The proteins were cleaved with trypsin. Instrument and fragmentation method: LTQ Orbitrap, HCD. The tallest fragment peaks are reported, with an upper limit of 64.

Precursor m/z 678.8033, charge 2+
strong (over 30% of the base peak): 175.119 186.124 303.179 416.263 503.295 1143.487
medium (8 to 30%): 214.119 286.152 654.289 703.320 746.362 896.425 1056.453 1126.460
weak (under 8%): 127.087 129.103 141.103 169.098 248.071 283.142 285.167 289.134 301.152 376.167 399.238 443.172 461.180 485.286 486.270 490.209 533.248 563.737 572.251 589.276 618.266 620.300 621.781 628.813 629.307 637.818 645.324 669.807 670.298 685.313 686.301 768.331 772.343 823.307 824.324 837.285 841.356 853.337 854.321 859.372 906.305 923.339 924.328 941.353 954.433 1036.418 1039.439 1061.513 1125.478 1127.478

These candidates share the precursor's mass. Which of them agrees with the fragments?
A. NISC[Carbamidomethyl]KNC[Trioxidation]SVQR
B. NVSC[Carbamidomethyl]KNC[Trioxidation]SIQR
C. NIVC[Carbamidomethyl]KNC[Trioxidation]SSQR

Candidate B: NVSC[Carbamidomethyl]KNC[Trioxidation]SIQR.

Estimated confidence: fairly high, 90%
Fragment matches:
y2: 303.179
a2: 186.124
y4: 503.295
y1: 175.119
y9: 1143.487
y3: 416.263
b2: 214.119
y7: 896.425
y5: 654.289
y2-NH3: 286.152
y8: 1056.453
b6: 703.320
y9-NH3: 1126.460
y9(2+): 572.251
y6: 768.331
y9-NH3(2+): 563.737
precursor-NH3(2+): 670.298
y8-NH3: 1039.439
b3: 301.152
internal SC[Carbamidomethyl]: 248.071
b8-NH3: 924.328
internal C[Carbamidomethyl]K: 289.134
internal SC[Carbamidomethyl]K: 376.167
y2-H2O: 285.167
b6-NH3: 686.301
b8-H2O: 923.339
y4-NH3: 486.270
b4-H2O: 443.172
b8: 941.353
b9-H2O: 1036.418
internal SC[Carbamidomethyl]KN: 490.209
b5: 589.276
b7-NH3: 837.285
b6-H2O: 685.313
y10(2+): 621.781
y3-NH3: 399.238
precursor-H2O(2+): 669.807
y4-H2O: 485.286
b3-H2O: 283.142
y9-H2O: 1125.478
b7: 854.321
b4: 461.180